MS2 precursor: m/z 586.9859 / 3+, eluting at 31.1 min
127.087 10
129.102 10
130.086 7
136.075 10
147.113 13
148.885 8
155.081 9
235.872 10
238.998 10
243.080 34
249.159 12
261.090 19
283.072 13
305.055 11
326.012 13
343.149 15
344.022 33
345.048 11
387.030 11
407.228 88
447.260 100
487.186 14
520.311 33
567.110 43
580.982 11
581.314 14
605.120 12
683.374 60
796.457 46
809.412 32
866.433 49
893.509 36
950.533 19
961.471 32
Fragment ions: 127.087 = internal-GP-CO; 129.102 = b2^2; 130.086 = y1-NH3; 136.075 = imm. Y; 147.113 = y1; 155.081 = internal-GP; 407.228 = y3; 447.260 = y7^2; 520.311 = y4; 580.982 = precursor-H2O^3; 581.314 = precursor-NH3^3; 683.374 = y5; 796.457 = y6; 809.412 = b8; 866.433 = b9; 893.509 = y7; 950.533 = y8
Likeliest peptide: KKGPPDADGPLYLPYK (prob. 99%)
Modified residues: none
Chemical formula: C83H127N19O23
Calculated mass: 1757.9352 Da
Error: +0.4 ppm
Share of listed intensity explained: 65%
Bond coverage: 8 of 15
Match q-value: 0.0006
From protein: Isoform 2 of Ribosome-binding protein 1 (RRBP1, Q9P2E9-3)
Position in protein: 203-218
Taxon: Homo sapiens
Measured neutral mass: 1757.936 Da
Order taken from the database: G3-D8, P14-Y15

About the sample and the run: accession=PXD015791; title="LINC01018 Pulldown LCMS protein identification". The sample was taken from Homo sapiens. Sample details: strain: humanized TK-NOG mouse; material: liver tissue lysate; treatment: LINC01018 RNA pull-down; extract: biotin-RNA pull-down eluate. Peptides were produced with trypsin as the protease. Spectra from Orbitrap Fusion Lumos, fragmentation method HCD.